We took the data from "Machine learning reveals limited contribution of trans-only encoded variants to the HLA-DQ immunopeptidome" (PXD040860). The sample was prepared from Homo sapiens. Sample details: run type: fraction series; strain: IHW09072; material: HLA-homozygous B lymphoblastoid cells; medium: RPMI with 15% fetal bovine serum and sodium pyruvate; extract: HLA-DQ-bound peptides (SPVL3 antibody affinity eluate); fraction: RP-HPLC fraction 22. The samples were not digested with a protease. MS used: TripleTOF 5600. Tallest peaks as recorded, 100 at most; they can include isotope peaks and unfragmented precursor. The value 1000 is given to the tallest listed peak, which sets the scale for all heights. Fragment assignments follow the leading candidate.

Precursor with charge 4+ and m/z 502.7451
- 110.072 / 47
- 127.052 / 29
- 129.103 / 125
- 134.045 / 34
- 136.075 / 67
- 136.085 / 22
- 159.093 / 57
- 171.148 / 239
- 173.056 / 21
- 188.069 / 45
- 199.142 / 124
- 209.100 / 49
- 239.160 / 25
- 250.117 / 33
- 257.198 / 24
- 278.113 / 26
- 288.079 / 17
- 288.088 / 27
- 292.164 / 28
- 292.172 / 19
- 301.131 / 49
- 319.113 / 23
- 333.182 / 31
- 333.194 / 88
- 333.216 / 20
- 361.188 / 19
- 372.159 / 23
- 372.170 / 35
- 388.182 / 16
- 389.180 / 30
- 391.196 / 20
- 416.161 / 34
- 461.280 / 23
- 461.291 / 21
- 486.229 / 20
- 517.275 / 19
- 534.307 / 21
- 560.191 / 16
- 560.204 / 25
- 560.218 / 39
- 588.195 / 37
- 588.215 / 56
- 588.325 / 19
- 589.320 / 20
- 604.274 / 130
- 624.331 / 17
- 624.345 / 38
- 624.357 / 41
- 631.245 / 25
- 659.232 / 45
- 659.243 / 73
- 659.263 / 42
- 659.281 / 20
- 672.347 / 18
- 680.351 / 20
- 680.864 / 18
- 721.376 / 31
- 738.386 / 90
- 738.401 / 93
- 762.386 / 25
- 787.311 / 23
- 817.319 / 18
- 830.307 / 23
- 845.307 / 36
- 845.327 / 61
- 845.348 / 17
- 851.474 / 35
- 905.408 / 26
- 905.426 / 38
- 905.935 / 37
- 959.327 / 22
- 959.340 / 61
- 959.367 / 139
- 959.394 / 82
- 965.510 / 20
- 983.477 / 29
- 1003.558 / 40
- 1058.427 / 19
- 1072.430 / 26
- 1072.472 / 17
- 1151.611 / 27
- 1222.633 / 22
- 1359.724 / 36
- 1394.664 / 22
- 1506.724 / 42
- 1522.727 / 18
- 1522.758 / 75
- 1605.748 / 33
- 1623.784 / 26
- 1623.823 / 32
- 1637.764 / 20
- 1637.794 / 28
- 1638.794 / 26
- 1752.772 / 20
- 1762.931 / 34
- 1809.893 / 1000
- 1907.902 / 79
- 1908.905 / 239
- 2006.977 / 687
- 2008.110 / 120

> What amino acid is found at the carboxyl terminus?
Tryptophan (W).

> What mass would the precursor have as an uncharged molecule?
2006.951 Da, the result of (m/z minus 1.00728) times 4.

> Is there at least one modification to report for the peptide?
Modifications to report: none.

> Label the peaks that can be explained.
- y(2) +KW, 333.194
- y(3) +K, 461.291
- y(4) +Y, 624.345
- y(5) +N, 738.386
- y(6) +I, 851.474
- y(7) +N, 965.510
- y(8) +W, 1151.611
- y(9) +A, 1222.633
- y(10)++ +H, 680.351
- y(11) +Y, 1522.758
- y(12) +D, 1637.794
- y(14)++ +GD, 905.426
- y(15) +V, 1908.905
- b(2) +VV, 199.142
- b(5) +GDD, 486.229
- y(5)-NH3, 721.376
- y(5)-NH3++, 361.188
- a(2), 171.148
- int(INY), 391.196
- int(NYKK), 534.307
- Imm-H, 110.072
- Imm-Y, 136.075
- Imm-W, 159.093
- y(14)++ 13C, 905.935
- y(12) 13C, 1638.794

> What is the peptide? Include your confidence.
VVGDDYHAWNINYKKW
Match probability: 99%

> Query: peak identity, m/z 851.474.
At m/z 851.474 the ion is y(6), which denotes the last 6 residues (INYKKW), charge 1+.

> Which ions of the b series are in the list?
b2 and b5.